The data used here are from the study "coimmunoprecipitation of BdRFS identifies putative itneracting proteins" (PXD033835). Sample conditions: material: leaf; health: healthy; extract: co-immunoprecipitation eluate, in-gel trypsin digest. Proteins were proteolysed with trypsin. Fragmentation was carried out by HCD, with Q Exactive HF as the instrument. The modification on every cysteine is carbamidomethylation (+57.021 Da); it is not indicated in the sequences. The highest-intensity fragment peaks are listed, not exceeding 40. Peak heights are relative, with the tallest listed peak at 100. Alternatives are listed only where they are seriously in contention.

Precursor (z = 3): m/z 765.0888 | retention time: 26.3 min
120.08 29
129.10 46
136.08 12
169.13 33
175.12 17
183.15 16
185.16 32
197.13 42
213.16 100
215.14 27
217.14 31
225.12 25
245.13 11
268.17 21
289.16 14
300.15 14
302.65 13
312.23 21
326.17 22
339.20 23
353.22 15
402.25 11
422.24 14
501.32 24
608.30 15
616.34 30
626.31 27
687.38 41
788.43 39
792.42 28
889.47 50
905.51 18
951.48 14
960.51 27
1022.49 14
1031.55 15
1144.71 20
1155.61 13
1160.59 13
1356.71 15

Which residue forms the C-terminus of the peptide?
That is arginine (R).

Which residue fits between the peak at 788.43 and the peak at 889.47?
Difference 101.04, in line with threonine (T) (residue mass 101.05).

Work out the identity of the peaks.
175.12: y1
289.16: y2
402.25: y3
501.32: y4
616.34: y5
687.38: y6
788.43: y7
889.47: y8
960.51: y9
1031.55: y10
1160.59: y11
1356.71: y13
213.16: b2
312.23: b3
185.16: a2
169.13: int(VP-CO)
197.13: int(VP)
268.17: int(PVA)
300.15: int(VEA)
326.17: int(EPV)
339.20: int(PVAA)

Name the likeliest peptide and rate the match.
VLVPVAAGTEPVEAATTADVLNR
Match confidence: 99%

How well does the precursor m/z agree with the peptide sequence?
The mass error is +5.2 ppm, as the calculated m/z is 765.0848.